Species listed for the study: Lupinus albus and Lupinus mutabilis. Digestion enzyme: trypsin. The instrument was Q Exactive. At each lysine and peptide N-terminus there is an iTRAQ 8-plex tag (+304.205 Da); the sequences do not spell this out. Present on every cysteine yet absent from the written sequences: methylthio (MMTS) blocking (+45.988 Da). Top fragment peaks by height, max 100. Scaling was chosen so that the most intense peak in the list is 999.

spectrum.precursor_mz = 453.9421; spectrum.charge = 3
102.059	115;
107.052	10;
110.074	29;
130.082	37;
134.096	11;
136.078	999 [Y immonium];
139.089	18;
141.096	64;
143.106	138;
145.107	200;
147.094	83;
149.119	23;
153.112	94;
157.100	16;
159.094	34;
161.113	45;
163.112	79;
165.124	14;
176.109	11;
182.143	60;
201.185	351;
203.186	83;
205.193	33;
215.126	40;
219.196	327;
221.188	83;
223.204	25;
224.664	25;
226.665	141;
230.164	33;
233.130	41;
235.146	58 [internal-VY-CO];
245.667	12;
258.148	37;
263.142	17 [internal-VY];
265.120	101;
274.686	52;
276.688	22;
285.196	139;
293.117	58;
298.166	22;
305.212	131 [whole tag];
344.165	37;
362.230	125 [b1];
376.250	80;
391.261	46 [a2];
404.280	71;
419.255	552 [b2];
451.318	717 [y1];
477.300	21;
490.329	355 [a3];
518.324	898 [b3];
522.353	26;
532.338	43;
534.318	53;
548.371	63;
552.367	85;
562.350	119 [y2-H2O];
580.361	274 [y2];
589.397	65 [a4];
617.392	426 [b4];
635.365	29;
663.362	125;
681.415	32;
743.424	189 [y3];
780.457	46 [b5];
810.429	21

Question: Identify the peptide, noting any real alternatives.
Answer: GGVVYEK
Estimated probability: 99%

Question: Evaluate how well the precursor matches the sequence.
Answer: The calculated m/z equals 453.9413; accordingly, the error equals +1.9 ppm.

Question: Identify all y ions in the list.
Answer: y1, y2 and y3.

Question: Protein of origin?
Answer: Aldose 1-epimerase (Lalb_Chr24g0398161, A0A6A5LIK6, Lupinus albus), residues 289 to 295; the same sequence is also encoded elsewhere (other genes: 1).